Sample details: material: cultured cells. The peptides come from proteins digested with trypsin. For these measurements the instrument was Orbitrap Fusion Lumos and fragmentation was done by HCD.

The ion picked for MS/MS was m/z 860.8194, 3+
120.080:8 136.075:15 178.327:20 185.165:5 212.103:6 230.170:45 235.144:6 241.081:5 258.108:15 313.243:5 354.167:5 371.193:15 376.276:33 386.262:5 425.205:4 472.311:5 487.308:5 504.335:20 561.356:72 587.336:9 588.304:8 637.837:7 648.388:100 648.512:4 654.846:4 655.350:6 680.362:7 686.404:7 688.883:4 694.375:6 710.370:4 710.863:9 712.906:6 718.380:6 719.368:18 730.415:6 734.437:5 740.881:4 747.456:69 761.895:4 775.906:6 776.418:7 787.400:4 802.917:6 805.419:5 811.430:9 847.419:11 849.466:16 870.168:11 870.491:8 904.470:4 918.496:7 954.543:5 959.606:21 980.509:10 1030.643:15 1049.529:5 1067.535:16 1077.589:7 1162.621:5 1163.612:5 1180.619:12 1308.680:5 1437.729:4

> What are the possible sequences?
YVNK[TMT6plex]DMSIQELAVLVSGQK[TMT6plex] (99%)

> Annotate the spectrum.
mz,ion
136.075,imm(Y)
230.170,intact tag
235.144,a2
258.108,internal QE
371.193,internal IQE
376.276,y1
472.311,internal NK[TMT6plex]
487.308,y2-NH3
504.335,y2
561.356,y3
587.336,internal NK[TMT6plex]D
648.388,y4
654.846,b9 2+
655.350,b9 2+ iso1
686.404,internal VNK[TMT6plex]D
710.370,b10-H2O 2+
710.863,b10-NH3 2+
718.380,internal NK[TMT6plex]DM
719.368,b10 2+
734.437,b4
747.456,y5
775.906,b11 2+
802.917,b12-NH3 2+
811.430,b12 2+
849.466,b5
959.606,y7
980.509,b6
1030.643,y8
1049.529,b7-H2O
1067.535,b7
1162.621,b8-H2O
1163.612,b8-NH3
1180.619,b8
1308.680,b9
1437.729,b10

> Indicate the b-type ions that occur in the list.
b4, b5, b6, b7, b8, b9, b10, b11 and b12.

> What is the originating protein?
Periplakin (PPL, O60437), residues 1738 to 1756.

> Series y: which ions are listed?
y1, y2, y3, y4, y5, y7 and y8.

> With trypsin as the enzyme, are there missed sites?
1 skipped, after K4.